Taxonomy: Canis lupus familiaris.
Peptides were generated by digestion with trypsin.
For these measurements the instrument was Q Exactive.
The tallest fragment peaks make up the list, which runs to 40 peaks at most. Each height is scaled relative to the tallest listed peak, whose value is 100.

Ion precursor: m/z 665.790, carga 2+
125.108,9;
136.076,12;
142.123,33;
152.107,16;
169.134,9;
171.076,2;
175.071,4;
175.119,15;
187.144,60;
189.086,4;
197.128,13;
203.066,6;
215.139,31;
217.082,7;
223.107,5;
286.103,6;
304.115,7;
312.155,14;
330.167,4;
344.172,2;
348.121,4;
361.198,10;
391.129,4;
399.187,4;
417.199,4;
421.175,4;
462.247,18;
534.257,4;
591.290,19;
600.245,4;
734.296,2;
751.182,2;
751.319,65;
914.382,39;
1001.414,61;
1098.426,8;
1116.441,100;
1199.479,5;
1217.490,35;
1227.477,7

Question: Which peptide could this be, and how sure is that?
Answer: LTDSYC(cam)ETWR
Posterior probability: 99%

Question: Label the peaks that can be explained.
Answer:
Y immonium 136.076
int. DS-CO 175.071
y1 175.119
a2 187.144
int. TD-CO 189.086
b2-H2O 197.128
int. DS 203.066
b2 215.139
int. TD 217.082
int. TDS-H2O 286.103
int. TDS 304.115
b3-H2O 312.155
b3 330.167
y2-NH3 344.172
y2 361.198
int. C(cam)ET 391.129
b4-H2O 399.187
b4 417.199
y3 462.247
y4 591.290
y9-H2O^2+ 600.245
y5-NH3 734.296
y5 751.319
y6 914.382
y7 1001.414
y8-H2O 1098.426
y8 1116.441
y9-H2O 1199.479
y9 1217.490

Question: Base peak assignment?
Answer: m/z 1116.441 corresponds to y8, i.e. the last 8 residues (DSYCETWR), charge 1+.

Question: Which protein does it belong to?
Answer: Collagen alpha-1(XVIII) chain (A0A8C0MMP1), residues 1664 to 1673; number of other genes with the same peptide: 9.

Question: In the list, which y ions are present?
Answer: y1, y2, y3, y4, y5, y6, y7, y8 and y9.

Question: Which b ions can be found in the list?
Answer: b2, b3 and b4.